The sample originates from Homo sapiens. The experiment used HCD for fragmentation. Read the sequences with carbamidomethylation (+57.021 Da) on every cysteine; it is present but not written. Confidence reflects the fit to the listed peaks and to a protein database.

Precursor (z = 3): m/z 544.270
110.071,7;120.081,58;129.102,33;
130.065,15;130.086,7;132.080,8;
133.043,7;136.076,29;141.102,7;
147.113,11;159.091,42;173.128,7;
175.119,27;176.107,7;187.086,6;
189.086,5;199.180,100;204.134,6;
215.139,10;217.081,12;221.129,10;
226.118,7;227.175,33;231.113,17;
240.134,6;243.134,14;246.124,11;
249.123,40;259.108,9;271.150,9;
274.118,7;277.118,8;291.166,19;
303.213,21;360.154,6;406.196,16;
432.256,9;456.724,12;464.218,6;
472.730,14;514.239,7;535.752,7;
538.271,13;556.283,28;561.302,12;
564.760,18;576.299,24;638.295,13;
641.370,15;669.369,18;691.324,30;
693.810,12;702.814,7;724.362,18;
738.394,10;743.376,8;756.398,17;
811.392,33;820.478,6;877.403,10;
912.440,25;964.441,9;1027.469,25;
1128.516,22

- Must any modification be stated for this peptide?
  No modification to report.

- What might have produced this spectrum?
  1) LLEFTDTSYEEKR [high]

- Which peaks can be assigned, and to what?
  {"199.180": "a2", "120.081": "Imm-F", "249.123": "int. FT", "227.175": "b2", "811.392": "y6", "136.076": "Imm-Y", "175.119": "y1", "1027.469": "y8", "912.440": "y7", "1128.516": "y9", "303.213": "y2", "564.760": "y9²⁺", "724.362": "y5", "231.113": "int. FT-H2O", "406.196": "y6²⁺", "243.134": "int. LE", "538.271": "precursor-H2O³⁺", "638.295": "y10²⁺", "456.724": "y7²⁺", "217.081": "int. TD", "693.810": "y11-H2O²⁺", "561.302": "y4", "221.129": "int. FT-CO", "215.139": "int. LE-CO", "259.108": "int. EF-H2O", "432.256": "y3", "277.118": "int. EF", "702.814": "y11²⁺", "514.239": "y8²⁺", "189.086": "int. TS"}